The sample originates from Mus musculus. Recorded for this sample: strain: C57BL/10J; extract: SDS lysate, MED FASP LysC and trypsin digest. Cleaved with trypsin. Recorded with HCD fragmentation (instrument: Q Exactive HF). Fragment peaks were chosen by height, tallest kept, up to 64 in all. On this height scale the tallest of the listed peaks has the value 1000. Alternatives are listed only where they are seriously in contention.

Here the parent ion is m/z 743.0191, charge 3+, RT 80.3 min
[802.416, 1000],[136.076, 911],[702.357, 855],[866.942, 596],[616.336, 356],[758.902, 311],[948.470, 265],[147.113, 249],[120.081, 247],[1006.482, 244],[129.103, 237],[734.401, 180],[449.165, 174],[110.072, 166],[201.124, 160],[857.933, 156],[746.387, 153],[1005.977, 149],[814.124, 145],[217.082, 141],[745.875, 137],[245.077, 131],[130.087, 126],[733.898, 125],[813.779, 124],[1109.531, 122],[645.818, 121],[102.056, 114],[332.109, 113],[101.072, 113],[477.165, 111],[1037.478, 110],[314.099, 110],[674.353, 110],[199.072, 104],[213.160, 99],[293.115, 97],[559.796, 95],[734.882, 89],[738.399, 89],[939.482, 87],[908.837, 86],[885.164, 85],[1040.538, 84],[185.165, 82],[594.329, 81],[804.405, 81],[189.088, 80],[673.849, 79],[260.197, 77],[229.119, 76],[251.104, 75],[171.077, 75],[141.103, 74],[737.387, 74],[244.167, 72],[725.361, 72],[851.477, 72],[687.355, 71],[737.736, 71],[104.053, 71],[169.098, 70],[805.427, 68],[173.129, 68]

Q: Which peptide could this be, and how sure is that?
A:
  ESDYESIGDLQQCRDVTRL, probability 0.99

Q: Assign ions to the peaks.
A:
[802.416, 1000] y14++,[136.076, 911] imm. Y,[702.357, 855] y12++,[866.942, 596] y15++,[616.336, 356] y10++,[758.902, 311] y13++,[948.470, 265] y16++,[147.113, 249] none,[120.081, 247] none,[1006.482, 244] y17++ isotope,[129.103, 237] none,[734.401, 180] none,[449.165, 174] none,[110.072, 166] none,[201.124, 160] SI internal,[857.933, 156] y15-H2O++,[746.387, 153] none,[1005.977, 149] y17++,[814.124, 145] none,[217.082, 141] b2,[745.875, 137] none,[245.077, 131] none,[130.087, 126] none,[733.898, 125] none,[813.779, 124] none,[1109.531, 122] none,[645.818, 121] none,[102.056, 114] a1,[332.109, 113] b3,[101.072, 113] imm. Q,[477.165, 111] b4-H2O,[1037.478, 110] none,[314.099, 110] b3-H2O,[674.353, 110] y11++ isotope,[199.072, 104] b2-H2O,[213.160, 99] none,[293.115, 97] YE internal,[559.796, 95] y9++,[734.882, 89] none,[738.399, 89] none,[939.482, 87] none,[908.837, 86] none,[885.164, 85] none,[1040.538, 84] none,[185.165, 82] none,[594.329, 81] none,[804.405, 81] none,[189.088, 80] a2,[673.849, 79] y11++,[260.197, 77] none,[229.119, 76] DL internal,[251.104, 75] none,[171.077, 75] none,[141.103, 74] none,[737.387, 74] none,[244.167, 72] none,[725.361, 72] none,[851.477, 72] none,[687.355, 71] none,[737.736, 71] none,[104.053, 71] none,[169.098, 70] none,[805.427, 68] none,[173.129, 68] SI-CO internal

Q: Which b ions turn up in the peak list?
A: b2 and b3.

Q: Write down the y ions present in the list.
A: y9, y10, y11, y12, y13, y14, y15, y16 and y17.

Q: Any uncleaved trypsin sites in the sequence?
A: Yes, 2; the enzyme did not cut after R14 and R18.

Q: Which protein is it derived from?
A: Phosphoprotein associated with glycosphingolipid-enriched microdomains 1 (Pag1, Q3U1F9), residues 411 to 429.